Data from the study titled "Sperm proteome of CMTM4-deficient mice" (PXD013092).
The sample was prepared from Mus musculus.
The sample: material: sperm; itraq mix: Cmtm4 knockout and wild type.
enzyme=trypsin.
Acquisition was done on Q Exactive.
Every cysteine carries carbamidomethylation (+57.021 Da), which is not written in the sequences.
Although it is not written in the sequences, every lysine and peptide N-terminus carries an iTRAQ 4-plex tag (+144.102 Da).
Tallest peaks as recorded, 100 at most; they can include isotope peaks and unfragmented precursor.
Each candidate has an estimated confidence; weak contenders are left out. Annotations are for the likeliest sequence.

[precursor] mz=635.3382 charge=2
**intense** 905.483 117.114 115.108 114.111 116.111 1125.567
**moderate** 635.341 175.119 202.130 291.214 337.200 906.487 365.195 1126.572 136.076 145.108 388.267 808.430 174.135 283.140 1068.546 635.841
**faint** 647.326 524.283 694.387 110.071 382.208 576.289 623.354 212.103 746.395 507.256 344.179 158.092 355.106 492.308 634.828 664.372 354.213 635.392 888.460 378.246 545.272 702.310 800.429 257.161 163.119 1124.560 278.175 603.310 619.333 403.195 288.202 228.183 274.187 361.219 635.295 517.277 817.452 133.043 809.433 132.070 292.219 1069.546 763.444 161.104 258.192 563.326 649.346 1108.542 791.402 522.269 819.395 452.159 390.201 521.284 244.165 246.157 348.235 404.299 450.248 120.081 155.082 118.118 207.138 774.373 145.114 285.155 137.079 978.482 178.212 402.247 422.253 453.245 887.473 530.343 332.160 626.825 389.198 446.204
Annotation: 905.48 y8, 117.11 tag reporter, 115.11 tag reporter, 114.11 tag reporter, 116.11 tag reporter, 635.34 prec^2+, 175.12 y1, 202.13 b1, 337.20 a2, 906.49 y8 13C, 365.20 b2, 136.08 imm(Y), 145.11 intact tag, 808.43 y7, 174.14 a1, 283.14 int PNA, 1068.55 y9, 635.84 prec^2+ 13C, 647.33 b5, 524.28 y4, 694.39 y6, 382.21 int PNAV, 576.29 b4, 623.35 y5, 212.10 int PN, 746.40 b6, 507.26 y4-17, 158.09 y1-17, 888.46 y8-17, 545.27 int PNAVY, 257.16 y2-17, 619.33 a5, 274.19 y2, 361.22 y3, 809.43 y7 13C, 1069.55 y9 13C, 791.40 y7-17, 118.12 tag reporter 13C, 285.16 int NAV, 137.08 imm(Y) 13C, 978.48 b8-18, 453.25 y8^2+, 887.47 y8-18, 626.83 prec-17^2+, 446.20 int YPNA
Proposed sequence: GYPNAVYSVR
Certainty: 99%
PTMs: only the fixed ones
Calculated mass: 1268.6635 Da
Precursor mass error: -1.3 ppm
Matched intensity: 71%
From protein: Transmembrane gamma-carboxyglutamic acid protein 3 (Prrg3, Q6PAQ9)
Taxon: Mus musculus
Residues whose order the peaks leave open: none